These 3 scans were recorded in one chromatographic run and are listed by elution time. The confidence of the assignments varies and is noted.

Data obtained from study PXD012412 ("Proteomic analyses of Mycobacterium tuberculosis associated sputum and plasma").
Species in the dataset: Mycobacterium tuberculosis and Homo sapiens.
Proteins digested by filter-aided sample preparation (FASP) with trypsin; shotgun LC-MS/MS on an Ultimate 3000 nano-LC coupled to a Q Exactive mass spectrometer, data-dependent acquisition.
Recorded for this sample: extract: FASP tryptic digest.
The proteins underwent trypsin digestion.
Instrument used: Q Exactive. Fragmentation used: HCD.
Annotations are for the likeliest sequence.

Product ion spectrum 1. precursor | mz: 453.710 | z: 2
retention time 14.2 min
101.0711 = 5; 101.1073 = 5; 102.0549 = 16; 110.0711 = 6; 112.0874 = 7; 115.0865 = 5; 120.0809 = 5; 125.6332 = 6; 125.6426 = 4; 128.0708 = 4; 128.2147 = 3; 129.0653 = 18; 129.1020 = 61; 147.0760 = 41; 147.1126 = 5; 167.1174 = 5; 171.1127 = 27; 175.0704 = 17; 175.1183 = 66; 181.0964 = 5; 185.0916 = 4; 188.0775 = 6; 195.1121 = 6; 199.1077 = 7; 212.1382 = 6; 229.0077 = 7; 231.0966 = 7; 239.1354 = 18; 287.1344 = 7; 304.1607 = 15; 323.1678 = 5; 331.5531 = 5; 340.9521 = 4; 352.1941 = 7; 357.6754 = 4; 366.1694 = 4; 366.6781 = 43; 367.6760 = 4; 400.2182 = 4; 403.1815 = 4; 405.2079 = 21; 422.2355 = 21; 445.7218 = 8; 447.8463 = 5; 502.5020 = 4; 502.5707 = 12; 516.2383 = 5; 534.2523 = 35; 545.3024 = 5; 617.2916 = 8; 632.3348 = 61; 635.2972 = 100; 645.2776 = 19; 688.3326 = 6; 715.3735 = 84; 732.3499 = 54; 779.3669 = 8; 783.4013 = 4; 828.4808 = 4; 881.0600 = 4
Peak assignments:
* 175.1183 = y1 +R
* 304.1607 = y2 +E
* 405.2079 = y3 +T
* 534.2523 = y4 +E
* 635.2972 = y5 +T
* 732.3499 = y6 +P
* 366.6781 = y6++
* 175.0704 = b2 +SS
* 287.1344 = y2-NH3
* 516.2383 = y4-H2O
* 617.2916 = y5-H2O
* 357.6754 = y6-H2O++
* 147.0760 = a2
* 171.1127 = int. PT-CO
* 181.0964 = int. PT-H2O
* 185.0916 = int. SP
* 199.1077 = int. PT
* 231.0966 = int. TE
* 102.0549 = immonium E
* 112.0874 = immonium R-NH3
Possible identities:
1) SSPTETER, probability 0.99
Share of listed intensity explained: 52%
Bond coverage: 6 of 7
Residues whose order the peaks leave open: none

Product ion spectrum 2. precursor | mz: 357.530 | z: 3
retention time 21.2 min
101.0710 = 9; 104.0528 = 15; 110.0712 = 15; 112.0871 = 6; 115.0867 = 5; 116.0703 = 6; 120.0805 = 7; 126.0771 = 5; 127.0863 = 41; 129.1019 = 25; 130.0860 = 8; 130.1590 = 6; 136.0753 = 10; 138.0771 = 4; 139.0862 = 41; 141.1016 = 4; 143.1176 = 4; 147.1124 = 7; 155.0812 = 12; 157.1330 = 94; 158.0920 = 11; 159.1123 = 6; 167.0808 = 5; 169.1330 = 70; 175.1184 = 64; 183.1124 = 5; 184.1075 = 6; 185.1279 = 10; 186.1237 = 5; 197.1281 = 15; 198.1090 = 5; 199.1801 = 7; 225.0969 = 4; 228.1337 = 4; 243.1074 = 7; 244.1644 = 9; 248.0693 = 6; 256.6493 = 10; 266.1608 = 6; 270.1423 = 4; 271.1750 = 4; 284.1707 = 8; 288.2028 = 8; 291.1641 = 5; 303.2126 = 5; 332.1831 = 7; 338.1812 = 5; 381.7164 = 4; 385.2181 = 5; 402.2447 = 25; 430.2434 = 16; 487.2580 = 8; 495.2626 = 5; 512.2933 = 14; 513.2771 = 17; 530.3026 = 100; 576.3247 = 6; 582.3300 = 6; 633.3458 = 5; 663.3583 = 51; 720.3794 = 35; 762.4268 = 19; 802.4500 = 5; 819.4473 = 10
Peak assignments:
* 175.1184 = y1 +R
* 303.2126 = y2 +K
* 576.3247 = y4 +C(cam)I
* 663.3583 = y5 +S
* 332.1831 = y5++
* 762.4268 = y6 +V
* 381.7164 = y6++
* 430.2434 = y7++ +P
* 158.0920 = y1-NH3
* 184.1075 = a2
* 112.0871 = immonium R-NH3
Possible identities:
1) (cam)-GPPVSC(cam)IKR, probability 0.70
2) other, probability 0.30

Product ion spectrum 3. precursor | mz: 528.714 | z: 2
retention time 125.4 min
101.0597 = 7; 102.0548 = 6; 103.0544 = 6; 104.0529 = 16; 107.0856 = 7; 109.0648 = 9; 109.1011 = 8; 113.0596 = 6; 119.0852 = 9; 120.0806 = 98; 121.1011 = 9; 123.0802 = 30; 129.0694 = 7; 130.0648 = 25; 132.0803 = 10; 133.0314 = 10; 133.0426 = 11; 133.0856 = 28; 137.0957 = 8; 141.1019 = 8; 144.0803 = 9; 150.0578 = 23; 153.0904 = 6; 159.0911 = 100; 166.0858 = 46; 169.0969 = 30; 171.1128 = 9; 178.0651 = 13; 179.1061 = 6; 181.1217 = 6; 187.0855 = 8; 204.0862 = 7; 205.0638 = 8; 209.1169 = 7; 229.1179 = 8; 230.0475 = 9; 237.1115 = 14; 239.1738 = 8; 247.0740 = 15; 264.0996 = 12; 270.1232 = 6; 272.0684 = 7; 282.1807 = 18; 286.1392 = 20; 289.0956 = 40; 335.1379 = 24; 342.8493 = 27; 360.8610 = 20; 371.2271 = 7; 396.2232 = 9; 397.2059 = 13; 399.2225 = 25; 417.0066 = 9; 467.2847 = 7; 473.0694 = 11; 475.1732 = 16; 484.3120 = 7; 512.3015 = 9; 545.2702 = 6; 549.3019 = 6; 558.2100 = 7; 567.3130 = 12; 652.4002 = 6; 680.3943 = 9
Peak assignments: none made
Possible identities: unassigned